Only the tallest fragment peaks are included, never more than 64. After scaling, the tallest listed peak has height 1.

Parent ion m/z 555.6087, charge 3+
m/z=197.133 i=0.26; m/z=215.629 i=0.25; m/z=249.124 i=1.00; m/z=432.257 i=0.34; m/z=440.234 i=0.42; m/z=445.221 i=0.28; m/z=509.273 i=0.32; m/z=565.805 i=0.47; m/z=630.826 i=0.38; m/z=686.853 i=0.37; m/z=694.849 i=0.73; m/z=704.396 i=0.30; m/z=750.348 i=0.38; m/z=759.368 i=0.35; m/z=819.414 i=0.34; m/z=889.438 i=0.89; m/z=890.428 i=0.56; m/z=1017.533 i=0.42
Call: FEEEIKAEQEERK - 99%
Elemental formula: C71H113N19O27; Theoretical neutral mass: 1663.8053 Da; Intensity explained: 60%; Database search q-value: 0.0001; Organism: Mus musculus; Order taken from the database: A7-E10, E11-K13
Peak assignments:
m/z=197.133 i=0.26 ann=none; m/z=215.629 i=0.25 ann=none; m/z=249.124 i=1.00 ann=a2; m/z=432.257 i=0.34 ann=y3; m/z=440.234 i=0.42 ann=none; m/z=445.221 i=0.28 ann=y7(2+); m/z=509.273 i=0.32 ann=y8(2+); m/z=565.805 i=0.47 ann=y9(2+); m/z=630.826 i=0.38 ann=none; m/z=686.853 i=0.37 ann=none; m/z=694.849 i=0.73 ann=y11(2+); m/z=704.396 i=0.30 ann=none; m/z=750.348 i=0.38 ann=none; m/z=759.368 i=0.35 ann=y12(2+); m/z=819.414 i=0.34 ann=none; m/z=889.438 i=0.89 ann=y7; m/z=890.428 i=0.56 ann=none; m/z=1017.533 i=0.42 ann=y8

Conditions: Sample origin: Mus musculus. Cleavage enzyme: trypsin. Setup: Orbitrap Exploris 480, HCD.